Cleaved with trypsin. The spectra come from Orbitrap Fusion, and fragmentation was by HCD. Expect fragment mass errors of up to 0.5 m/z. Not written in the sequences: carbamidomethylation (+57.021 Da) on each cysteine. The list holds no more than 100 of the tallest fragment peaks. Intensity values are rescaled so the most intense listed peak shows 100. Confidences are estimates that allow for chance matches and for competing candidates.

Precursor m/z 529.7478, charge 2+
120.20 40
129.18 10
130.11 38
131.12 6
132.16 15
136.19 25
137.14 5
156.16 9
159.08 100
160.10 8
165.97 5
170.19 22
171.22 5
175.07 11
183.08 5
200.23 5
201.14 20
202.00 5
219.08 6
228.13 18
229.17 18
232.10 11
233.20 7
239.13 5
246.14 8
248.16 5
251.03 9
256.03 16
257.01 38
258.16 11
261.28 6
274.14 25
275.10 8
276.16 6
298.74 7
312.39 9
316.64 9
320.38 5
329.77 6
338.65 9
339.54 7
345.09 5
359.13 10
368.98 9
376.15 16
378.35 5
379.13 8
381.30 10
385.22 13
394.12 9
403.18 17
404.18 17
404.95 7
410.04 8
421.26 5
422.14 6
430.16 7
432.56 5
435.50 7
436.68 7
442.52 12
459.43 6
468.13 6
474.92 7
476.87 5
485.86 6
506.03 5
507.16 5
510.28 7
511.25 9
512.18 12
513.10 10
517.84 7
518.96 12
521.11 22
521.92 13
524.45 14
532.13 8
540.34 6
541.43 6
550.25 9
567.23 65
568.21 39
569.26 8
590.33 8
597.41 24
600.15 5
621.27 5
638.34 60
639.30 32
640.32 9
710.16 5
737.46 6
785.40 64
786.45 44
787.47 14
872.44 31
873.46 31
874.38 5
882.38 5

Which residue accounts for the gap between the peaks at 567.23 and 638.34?
Gap 71.11: alanine (A), residue mass 71.04.

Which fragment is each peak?
567.23 y5; 785.40 y7; 638.34 y6; 120.20 immonium F; 639.30 y6 M+1; 872.44 y8; 274.14 b2; 403.18 b3-H2O; 232.10 y2; 175.07 y1; 550.25 y5-NH3; 379.13 y3; 246.14 a2; 510.28 y4; 436.68 y8++; 621.27 y6-NH3; 421.26 b3

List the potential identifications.
WSFAGMFGR
Confidence: 0.99
Could also be: none

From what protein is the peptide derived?
Cytochrome c1 (KEC54_14390, A0AAX3W8Q0), residues 36 to 44; it is shared, with other genes numbering 2.

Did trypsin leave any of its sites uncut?
No missed cleavages.

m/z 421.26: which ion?
At m/z 421.26: b3, corresponding to the first 3 residues (WSF), charge 1+.

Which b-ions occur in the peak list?
b2 and b3.